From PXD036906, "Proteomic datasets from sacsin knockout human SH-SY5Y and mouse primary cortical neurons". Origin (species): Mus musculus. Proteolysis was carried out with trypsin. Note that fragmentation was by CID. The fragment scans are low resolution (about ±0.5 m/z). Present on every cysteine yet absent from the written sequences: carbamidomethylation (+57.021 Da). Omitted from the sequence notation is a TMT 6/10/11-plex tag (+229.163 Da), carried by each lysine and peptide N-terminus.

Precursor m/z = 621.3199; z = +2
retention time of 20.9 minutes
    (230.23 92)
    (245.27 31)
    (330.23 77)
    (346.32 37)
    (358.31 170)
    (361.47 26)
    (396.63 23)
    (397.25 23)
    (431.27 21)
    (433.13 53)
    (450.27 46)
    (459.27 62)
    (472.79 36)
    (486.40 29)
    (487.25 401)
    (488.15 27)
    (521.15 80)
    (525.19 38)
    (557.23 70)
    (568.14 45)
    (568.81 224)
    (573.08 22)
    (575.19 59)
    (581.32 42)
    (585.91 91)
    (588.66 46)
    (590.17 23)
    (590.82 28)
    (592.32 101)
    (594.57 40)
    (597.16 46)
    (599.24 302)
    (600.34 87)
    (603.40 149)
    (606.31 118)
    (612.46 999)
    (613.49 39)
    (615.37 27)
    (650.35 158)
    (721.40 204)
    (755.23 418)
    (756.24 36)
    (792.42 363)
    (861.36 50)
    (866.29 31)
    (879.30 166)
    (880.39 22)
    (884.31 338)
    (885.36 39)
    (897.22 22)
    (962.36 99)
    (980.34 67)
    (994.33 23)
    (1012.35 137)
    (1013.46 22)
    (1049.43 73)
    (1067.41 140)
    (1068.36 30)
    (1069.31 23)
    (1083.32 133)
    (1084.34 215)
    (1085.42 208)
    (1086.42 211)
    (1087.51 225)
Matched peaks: y4 at 450.27 | y5 +A at 521.15 | y6 +A at 592.32 | y7 +Y at 755.23 | y8 +E at 884.31 | b1 +Q at 358.31 | b2 +E at 487.25 | b3 +Y at 650.35 | b4 +A at 721.40 | b5 +A at 792.42 | b6 +S at 879.30 | b7 +T at 980.34 | b8 +S at 1067.41 | y4-NH3 at 433.13 | y6-NH3 at 575.19 | b6-H2O at 861.36 | b7-H2O at 962.36 | b8-H2O at 1049.43 | a1 at 330.23 | a2 at 459.27 | parent-H2O²⁺ at 612.46 | b2 iso1 at 488.15 | y7 iso1 at 756.24 | b6 iso1 at 880.39 | y8 iso1 at 885.36 | b8 iso1 at 1068.36
Peptide: QEYAASTSR
Estimated confidence: near certain
Modifications: only the fixed ones | Molecular formula: C49[13C]4H85N14[15N]O19 | Calculated mass: 1240.6251 Da | Share of listed intensity explained: 59% | Backbone bonds with an ion: 8 of 8 | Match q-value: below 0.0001 | Protein: SLAIN motif-containing protein 2 (Slain2, Q8CI08) | Location: 292-300 | Species: Mus musculus | Order not fixed by the main ion series: none